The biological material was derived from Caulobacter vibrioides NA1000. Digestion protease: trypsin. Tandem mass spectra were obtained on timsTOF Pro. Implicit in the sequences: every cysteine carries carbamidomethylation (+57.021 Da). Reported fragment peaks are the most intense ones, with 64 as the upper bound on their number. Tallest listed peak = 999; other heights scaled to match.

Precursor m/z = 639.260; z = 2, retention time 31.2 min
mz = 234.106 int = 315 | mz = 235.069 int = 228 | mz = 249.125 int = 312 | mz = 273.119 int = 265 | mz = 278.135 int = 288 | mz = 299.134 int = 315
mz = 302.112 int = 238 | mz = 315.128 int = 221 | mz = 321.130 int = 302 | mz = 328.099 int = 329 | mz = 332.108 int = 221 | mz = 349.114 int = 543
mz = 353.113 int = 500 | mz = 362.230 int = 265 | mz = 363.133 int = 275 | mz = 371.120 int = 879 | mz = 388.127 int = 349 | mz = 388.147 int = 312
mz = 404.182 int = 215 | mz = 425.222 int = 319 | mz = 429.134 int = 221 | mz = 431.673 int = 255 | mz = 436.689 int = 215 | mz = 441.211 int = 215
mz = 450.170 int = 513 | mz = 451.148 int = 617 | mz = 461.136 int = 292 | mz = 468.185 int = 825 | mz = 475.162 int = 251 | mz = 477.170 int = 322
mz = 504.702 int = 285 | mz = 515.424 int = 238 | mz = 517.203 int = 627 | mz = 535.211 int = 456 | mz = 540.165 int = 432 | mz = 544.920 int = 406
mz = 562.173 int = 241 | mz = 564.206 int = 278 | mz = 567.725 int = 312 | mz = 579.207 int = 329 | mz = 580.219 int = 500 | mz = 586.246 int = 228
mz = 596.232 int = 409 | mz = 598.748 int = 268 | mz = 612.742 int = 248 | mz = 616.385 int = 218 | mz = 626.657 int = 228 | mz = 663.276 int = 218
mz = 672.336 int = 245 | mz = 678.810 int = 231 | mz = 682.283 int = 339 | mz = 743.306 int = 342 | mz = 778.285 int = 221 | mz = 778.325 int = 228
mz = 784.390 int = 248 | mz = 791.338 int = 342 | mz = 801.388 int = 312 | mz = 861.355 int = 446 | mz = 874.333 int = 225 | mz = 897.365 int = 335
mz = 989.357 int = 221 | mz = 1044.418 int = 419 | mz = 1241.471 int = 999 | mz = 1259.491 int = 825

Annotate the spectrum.
m/z 234.106: y2 +NT
m/z 468.185: y4 +SM(ox)
m/z 596.232: y5 +Q
m/z 743.306: y6 +F
m/z 273.119: b3 +TNG
m/z 388.147: b4 +D
m/z 535.211: b5 +F
m/z 682.283: b6 +F
m/z 897.365: b8 +QS
m/z 1044.418: b9 +M(ox)
m/z 363.133: y3-H2O
m/z 450.170: y4-H2O
m/z 451.148: y4-NH3
m/z 579.207: y5-NH3
m/z 371.120: b4-NH3
m/z 517.203: b5-H2O
m/z 349.114: SM(ox)N internal

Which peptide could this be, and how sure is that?
TNGDFFQSM(ox)NT
Est. probability: 99%

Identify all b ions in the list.
b3, b4, b5, b6, b8 and b9.

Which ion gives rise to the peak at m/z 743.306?
m/z 743.306 is assigned as y6, that is, the last 6 residues (FQSMNT), charge 1+.

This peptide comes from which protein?
Transcription termination factor Rho (rho, A0A0H3CG88), residues 467 to 477.

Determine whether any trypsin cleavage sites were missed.
No missed cleavages.